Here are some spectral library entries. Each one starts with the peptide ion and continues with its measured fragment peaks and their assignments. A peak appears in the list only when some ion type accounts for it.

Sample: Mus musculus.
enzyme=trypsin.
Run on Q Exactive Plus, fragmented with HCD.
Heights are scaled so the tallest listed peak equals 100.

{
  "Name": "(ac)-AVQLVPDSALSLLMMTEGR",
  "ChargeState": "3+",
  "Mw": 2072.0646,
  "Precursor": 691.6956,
  "ms2": [[213.1229,30,"b(2)"],[228.1336,85,"int VQ"],[341.1823,88,"b(3)"],[361.1817,24,"y(3)"],[371.1552,26,"int PDSA"],[454.2643,96,"b(4)"],[462.2312,20,"y(4)"],[484.2406,25,"int PDSAL"],[593.2690,100,"y(5)"],[724.3087,88,"y(6)"],[837.3923,46,"y(7)"],[1037.5060,33,"y(9)"]]
}
Estimated probability: 99%

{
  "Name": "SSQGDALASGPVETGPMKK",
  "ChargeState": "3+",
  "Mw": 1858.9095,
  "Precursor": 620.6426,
  "ms2": [[129.1023,100,"y(1)-18"],[130.0863,28,"y(1)-17"],[147.0764,54,"a(2)"],[147.1125,64,"y(1)"],[157.0610,28,"b(2)-18"],[175.0713,45,"b(2)"],[244.0933,52,"int GDA"],[285.1188,24,"b(3)-18"],[326.1701,24,"int PVE"],[329.1815,12,"int LASG"],[493.7709,27,"y(9)^2"],[503.2995,28,"y(4)"],[522.2803,24,"y(10)^2"],[560.3251,43,"y(5)"],[565.7986,12,"y(11)^2"],[601.3142,29,"y(12)^2"],[661.3716,63,"y(6)"],[779.4008,36,"y(16)^2"],[790.4097,80,"y(7)"],[889.4735,29,"y(8)"],[986.5335,57,"y(9)"],[1043.5532,59,"y(10)"],[1130.5889,99,"y(11)"],[1201.6273,71,"y(12)"]]
}
Estimated probability: 99%